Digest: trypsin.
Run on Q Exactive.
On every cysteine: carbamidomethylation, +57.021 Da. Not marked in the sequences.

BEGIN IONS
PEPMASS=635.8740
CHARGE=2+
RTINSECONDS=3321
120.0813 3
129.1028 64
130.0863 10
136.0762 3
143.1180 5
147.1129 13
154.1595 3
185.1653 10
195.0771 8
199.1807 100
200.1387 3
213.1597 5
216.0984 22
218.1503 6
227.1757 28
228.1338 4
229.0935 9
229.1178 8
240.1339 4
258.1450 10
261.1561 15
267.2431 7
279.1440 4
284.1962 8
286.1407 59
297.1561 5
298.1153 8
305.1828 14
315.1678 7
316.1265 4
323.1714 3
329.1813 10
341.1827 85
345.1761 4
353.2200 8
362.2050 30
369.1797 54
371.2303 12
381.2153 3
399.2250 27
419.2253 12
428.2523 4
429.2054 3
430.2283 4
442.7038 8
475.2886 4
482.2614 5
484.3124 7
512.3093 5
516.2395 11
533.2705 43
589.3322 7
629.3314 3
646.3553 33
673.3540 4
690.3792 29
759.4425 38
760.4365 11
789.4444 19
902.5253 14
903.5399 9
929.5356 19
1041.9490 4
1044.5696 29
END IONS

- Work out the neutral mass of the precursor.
  A neutral mass of 1269.733 Da follows from (m/z − 1.00728) × 2.

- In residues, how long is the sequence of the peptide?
  The peptide is 12 residues long.

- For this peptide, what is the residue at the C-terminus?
  Lysine, written K.

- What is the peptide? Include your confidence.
  LLDGILINNSAK
Confidence: 99%

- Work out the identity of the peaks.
  199.1807 is a(2), 129.1028 is y(1)-H2O, 286.1407 is internal LDG, 533.2705 is y(5), 759.4425 is y(7), 646.3553 is y(6), 1044.5696 is y(10), 227.1757 is b(2), 399.2250 is b(4), 929.5356 is y(9), 305.1828 is y(3), 147.1129 is y(1), 371.2303 is a(4), 419.2253 is y(4), 516.2395 is y(5)-NH3, 130.0863 is y(1)-NH3, 298.1153 is internal NNS-H2O, 284.1962 is internal GIL, 315.1678 is y(6)-NH3++, 484.3124 is a(5), 218.1503 is y(2), 512.3093 is b(5), 428.2523 is y(8)-NH3++, 316.1265 is internal NNS, 200.1387 is y(2)-H2O, 381.2153 is b(4)-H2O, 629.3314 is y(6)-NH3

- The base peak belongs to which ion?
  For m/z 199.1807, the assignment is a(2): the first 2 residues (LL), charge 1+, minus CO.